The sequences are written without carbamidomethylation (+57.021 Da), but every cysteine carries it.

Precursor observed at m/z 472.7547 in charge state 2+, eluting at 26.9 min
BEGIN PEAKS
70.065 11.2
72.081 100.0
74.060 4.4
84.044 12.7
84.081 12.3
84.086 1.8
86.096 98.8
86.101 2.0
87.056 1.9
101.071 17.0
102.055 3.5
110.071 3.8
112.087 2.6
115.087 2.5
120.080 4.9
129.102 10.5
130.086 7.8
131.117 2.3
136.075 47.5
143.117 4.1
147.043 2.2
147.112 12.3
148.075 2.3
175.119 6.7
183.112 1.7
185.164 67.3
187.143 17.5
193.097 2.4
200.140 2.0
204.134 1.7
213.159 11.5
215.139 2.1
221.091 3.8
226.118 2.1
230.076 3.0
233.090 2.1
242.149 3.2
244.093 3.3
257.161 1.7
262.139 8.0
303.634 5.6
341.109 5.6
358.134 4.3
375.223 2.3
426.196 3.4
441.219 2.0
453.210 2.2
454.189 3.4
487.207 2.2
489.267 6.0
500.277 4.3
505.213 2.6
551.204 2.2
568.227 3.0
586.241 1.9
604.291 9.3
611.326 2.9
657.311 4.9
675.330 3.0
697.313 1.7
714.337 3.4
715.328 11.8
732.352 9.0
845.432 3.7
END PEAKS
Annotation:
m/z 147.112: y1 +K
m/z 262.139: y2 +D
m/z 375.223: y3 +L
m/z 489.267: y4 +N
m/z 604.291: y5 +D
m/z 732.352: y6 +Q
m/z 845.432: y7 +L
m/z 213.159: b2 +VL
m/z 129.102: y1-H2O
m/z 130.086: y1-NH3
m/z 714.337: y6-H2O
m/z 715.328: y6-NH3
m/z 185.164: a2
m/z 230.076: int(DN)
m/z 242.149: int(LQ)
m/z 244.093: int(QD)
m/z 358.134: int(QDN)
m/z 72.081: imm. V
m/z 84.044: imm. Q-NH3
m/z 84.081: imm. K-NH3
m/z 86.096: imm. L/I
m/z 87.056: imm. N
m/z 101.071: imm. Q
What it could be:
  VLQDNLDK, probability 99%
Modifications: none
Molecular formula: C40H69N11O15
Monoisotopic mass: 943.4975 Da
Intensity explained: 69%
Bonds covered: 7 of 7
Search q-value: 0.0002
From protein: Mitochondrial inner membrane m-AAA protease component paraplegin (SPG7, Q9UQ90)
Protein positions: 717-724
Organism: Homo sapiens
Precursor neutral mass: 943.495 Da
Residues whose order the peaks leave open: none

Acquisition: The study covers Caenorhabditis elegans and Homo sapiens. The digesting enzyme was trypsin. Instrument: Q Exactive HF, HCD.